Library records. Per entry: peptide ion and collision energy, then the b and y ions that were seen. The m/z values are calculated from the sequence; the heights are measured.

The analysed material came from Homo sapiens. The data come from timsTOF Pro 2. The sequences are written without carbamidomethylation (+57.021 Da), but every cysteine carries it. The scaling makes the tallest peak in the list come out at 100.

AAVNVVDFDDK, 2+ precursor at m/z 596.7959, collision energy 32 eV
[242.1499,30%] (b3)
[262.1397,45%] (y2)
[356.1928,35%] (b4)
[377.1667,34%] (y3)
[455.2613,28%] (b5)
[524.2351,77%] (y4)
[554.3297,44%] (b6)
[639.2620,77%] (y5)
[738.3304,100%] (y6)
[837.3989,59%] (y7)
[951.4418,78%] (y8)
[1046.4789,18%] (b10)
[1050.5103,41%] (y9)
[1121.5474,18%] (y10)

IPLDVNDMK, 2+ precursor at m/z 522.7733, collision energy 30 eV
[278.1533,19%] (y2)
[393.1802,7%] (y3)
[439.2551,18%] (b4)
[507.2231,36%] (y4)
[538.3235,6%] (b5)
[606.2916,30%] (y5)
[721.3185,100%] (y6)
[767.3934,25%] (b7)
[834.4026,35%] (y7)
[931.4553,62%] (y8)

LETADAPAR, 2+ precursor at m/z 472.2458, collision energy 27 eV
[243.1339,11%] (b2)
[343.2088,13%] (y3)
[344.1816,4%] (b3)
[414.2459,47%] (y4)
[529.2729,29%] (y5)
[530.2457,4%] (b5)
[600.3100,41%] (y6)
[601.2828,4%] (b6)
[701.3577,100%] (y7)
[830.4003,15%] (y8)

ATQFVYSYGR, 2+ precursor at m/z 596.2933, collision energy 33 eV
[301.1506,27%] (b3)
[395.2037,22%] (y3)
[448.2191,31%] (b4)
[482.2358,54%] (y4)
[645.2991,100%] (y5)
[744.3675,59%] (y6)
[891.4359,27%] (y7)
[1019.4945,35%] (y8)

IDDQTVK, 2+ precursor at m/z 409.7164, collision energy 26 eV
[229.1183,15%] (b2)
[246.1812,10%] (y2)
[344.1452,6%] (b3)
[347.2289,27%] (y3)
[472.2038,6%] (b4)
[475.2875,14%] (y4)
[573.2515,6%] (b5)
[590.3144,45%] (y5)
[705.3414,100%] (y6)

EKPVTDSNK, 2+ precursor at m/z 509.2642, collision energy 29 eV
[258.1448,23%] (b2)
[348.1877,35%] (y3)
[463.2147,33%] (y4)
[564.2624,28%] (y5)
[663.3308,8%] (y6)
[760.3835,100%] (y7)

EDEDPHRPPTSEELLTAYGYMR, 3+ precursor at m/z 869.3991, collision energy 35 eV
[245.0768,75%] (b2)
[306.1594,29%] (y2)
[469.2228,52%] (y3)
[489.1464,71%] (b4)
[526.2442,55%] (y4)
[537.2360,31%] (b9^2)
[544.2839,15%] (y9^2)
[587.7598,47%] (b10^2)
[608.8052,13%] (y10^2)
[689.3076,15%] (y5)
[695.7971,16%] (b12^2)
[723.2580,15%] (b6)
[760.3184,36%] (b13^2)
[760.3447,55%] (y6)
[816.8605,57%] (b14^2)
[861.3923,59%] (y7)
[864.4191,100%] (y15^2)
[873.4025,33%] (b15^2)
[879.3591,64%] (b7)
[923.9263,16%] (b16^2)
[942.4697,15%] (y16^2)
[974.4764,39%] (y8)
[1059.5255,51%] (y18^2)

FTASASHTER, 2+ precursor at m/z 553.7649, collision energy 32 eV
[249.1234,32%] (b2)
[304.1616,11%] (y2)
[405.2092,12%] (y3)
[542.2681,56%] (y4)
[629.3002,100%] (y5)
[700.3373,52%] (y6)
[702.3206,27%] (b7)
[787.3693,56%] (y7)
[803.3682,30%] (b8)
[858.4064,51%] (y8)
[959.4541,11%] (y9)

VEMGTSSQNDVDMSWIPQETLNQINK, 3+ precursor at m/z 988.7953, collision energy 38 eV
[261.1557,31%] (y2)
[374.2398,41%] (y3)
[502.2984,39%] (y4)
[518.2279,34%] (b5)
[592.8171,100%] (y10^2)
[605.2599,18%] (b6)
[616.3413,35%] (y5)
[649.3591,45%] (y11^2)
[729.4254,8%] (y6)
[742.3988,51%] (y12^2)
[820.3505,30%] (b8)
[830.4730,21%] (y7)
[908.9485,22%] (y15^2)
[958.4827,9%] (y16^2)
[959.5156,22%] (y8)
[1184.6270,25%] (y10)
[1297.7111,9%] (y11)

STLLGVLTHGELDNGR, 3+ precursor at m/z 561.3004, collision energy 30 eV
[302.1711,49%] (b3)
[346.1833,66%] (y3)
[449.2123,86%] (y8^2)
[461.2103,35%] (y4)
[499.7361,9%] (y9^2)
[556.2782,33%] (y10^2)
[574.2944,27%] (y5)
[605.8124,50%] (y11^2)
[634.3231,85%] (y12^2)
[690.8651,100%] (y13^2)
[703.3369,16%] (y6)
[747.4072,49%] (y14^2)
[760.3584,28%] (y7)
[897.4173,33%] (y8)
[998.4650,42%] (y9)

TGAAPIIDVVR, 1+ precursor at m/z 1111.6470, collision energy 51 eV
[373.2558,93%] (y3)
[511.2875,55%] (b6)
[624.3715,100%] (b7)
[714.4509,64%] (y6)
[953.5778,27%] (y9)

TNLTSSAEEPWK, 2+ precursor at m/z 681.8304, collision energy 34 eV
[216.0979,49%] (b2)
[329.1819,90%] (b3)
[333.1921,62%] (y2)
[430.2296,65%] (b4)
[430.2449,75%] (y3)
[559.2875,100%] (y4)
[604.2937,16%] (b6)
[675.3308,16%] (b7)
[688.3301,54%] (y5)
[759.3672,70%] (y6)
[804.3734,30%] (b8)
[846.3992,29%] (y7)
[933.4160,16%] (b9)
[933.4312,90%] (y8)
[1034.4789,93%] (y9)
[1147.5630,71%] (y10)

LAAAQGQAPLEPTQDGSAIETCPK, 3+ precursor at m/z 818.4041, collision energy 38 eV
[256.1656,55%] (b3)
[327.2027,21%] (b4)
[404.1962,42%] (y3)
[455.2613,36%] (b5)
[505.2439,70%] (y4)
[512.2827,45%] (b6)
[603.2770,37%] (y11^2)
[634.2865,33%] (y5)
[640.3413,40%] (b7)
[653.8008,41%] (y12^2)
[702.3272,100%] (y13^2)
[711.3784,42%] (b8)
[747.3705,27%] (y6)
[766.8485,25%] (y14^2)
[808.4312,20%] (b9)
[818.4077,47%] (y7)
[871.9169,30%] (y16^2)
[905.4397,24%] (y8)
[907.4355,34%] (y17^2)
[921.5153,10%] (b10)
[962.4612,30%] (y9)
[999.9755,25%] (y19^2)
[1050.5579,11%] (b11)
[1077.4882,11%] (y10)
[1205.5466,22%] (y11)
[1306.5944,27%] (y12)
[1403.6471,24%] (y13)